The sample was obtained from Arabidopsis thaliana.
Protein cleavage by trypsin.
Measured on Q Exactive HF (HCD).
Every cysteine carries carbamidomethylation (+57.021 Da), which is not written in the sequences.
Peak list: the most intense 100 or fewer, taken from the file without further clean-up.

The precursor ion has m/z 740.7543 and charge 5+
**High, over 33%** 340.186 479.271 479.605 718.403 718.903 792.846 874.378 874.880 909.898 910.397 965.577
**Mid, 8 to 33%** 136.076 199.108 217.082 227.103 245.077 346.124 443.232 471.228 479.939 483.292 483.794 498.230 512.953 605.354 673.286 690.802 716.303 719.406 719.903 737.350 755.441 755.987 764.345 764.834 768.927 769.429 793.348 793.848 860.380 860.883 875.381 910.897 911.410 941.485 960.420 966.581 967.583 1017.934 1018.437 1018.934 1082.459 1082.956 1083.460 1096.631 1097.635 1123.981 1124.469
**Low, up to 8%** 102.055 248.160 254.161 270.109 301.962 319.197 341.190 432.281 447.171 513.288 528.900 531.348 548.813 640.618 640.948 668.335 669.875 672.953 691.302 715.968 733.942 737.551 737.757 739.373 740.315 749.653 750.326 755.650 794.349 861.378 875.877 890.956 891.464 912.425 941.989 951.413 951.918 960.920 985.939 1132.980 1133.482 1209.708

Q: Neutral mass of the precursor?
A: Subtract 1.00728 from the m/z and multiply the result by 5: 3698.735 Da.

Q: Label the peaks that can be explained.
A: E immonium = 102.055, Y immonium = 136.076, internal TP = 199.108, internal TD = 217.082, internal PE = 227.103, internal ED = 245.077, y2 = 248.160, b2 = 254.161, y3 = 319.197, internal PEL = 340.186, internal PEL iso1 = 341.190, internal TDE = 346.124, y4 = 432.281, internal TDET = 447.171, internal PELM = 471.228, y13+++ = 479.271, y13+++ iso1 = 479.605, y13+++ iso2 = 479.939, y9++ = 483.292, y9++ iso1 = 483.794, b4 = 498.230, y14+++ = 512.953, y14+++ iso1 = 513.288, b15+++ = 528.900, y5 = 531.348, y10++ = 548.813, y11++ = 605.354, b18+++ = 640.618, b18+++ iso1 = 640.948, b6 = 668.335, y12++ = 669.875, b13++ = 690.802, b13++ iso1 = 691.302, y13++ = 718.403, y13++ iso1 = 718.903, y13++ iso2 = 719.406, y13++ iso3 = 719.903, precursor-NH3^5 = 737.350, precursor-NH3^5 iso1 = 737.551, precursor-NH3^5 iso2 = 737.757, y7 = 755.441, b21+++ = 755.650, b21+++ iso1 = 755.987, y14++ = 768.927, y14++ iso1 = 769.429, b15++ = 792.846, b15++ iso1 = 793.348, b15++ iso2 = 793.848, b15++ iso3 = 794.349, b16++ = 874.378, b16++ iso1 = 874.880, b16++ iso2 = 875.381, b16++ iso3 = 875.877, y16++ = 890.956, y16++ iso1 = 891.464, b17++ = 909.898, b17++ iso1 = 910.397, b17++ iso2 = 910.897, y17++ = 941.485, y17++ iso1 = 941.989, b18-H2O++ = 951.413, b18-H2O++ iso1 = 951.918, b18++ = 960.420, b18++ iso1 = 960.920, y9 = 965.577, y9 iso1 = 966.581, y9 iso2 = 967.583, b19++ = 1017.934, b19++ iso1 = 1018.437, b19++ iso2 = 1018.934, b20++ = 1082.459, b20++ iso1 = 1082.956, b20++ iso2 = 1083.460, b21-H2O++ = 1123.981, b21-NH3++ = 1124.469, b21++ = 1132.980, b21++ iso1 = 1133.482, y11 = 1209.708

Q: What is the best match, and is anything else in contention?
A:
* RPEDIGAGDQGHM[Oxidation]FGYATDETPELMPLSHVLATK, 98%